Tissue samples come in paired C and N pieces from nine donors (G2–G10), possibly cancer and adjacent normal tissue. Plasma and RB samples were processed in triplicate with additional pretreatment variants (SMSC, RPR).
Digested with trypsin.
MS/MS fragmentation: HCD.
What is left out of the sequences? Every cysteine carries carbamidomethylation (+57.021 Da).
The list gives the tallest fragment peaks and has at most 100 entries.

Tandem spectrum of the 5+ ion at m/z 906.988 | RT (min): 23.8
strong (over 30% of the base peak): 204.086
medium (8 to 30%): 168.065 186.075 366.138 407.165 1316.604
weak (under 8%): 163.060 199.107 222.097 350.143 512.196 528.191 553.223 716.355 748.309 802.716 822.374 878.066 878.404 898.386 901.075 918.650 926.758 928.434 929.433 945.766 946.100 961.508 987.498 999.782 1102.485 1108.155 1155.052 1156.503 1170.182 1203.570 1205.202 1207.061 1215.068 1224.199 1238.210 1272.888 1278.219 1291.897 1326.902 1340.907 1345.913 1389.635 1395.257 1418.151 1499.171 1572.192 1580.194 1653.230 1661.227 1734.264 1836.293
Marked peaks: no ion series assigned
Putative peptide: no confident match
Measured neutral mass: 4529.904 Da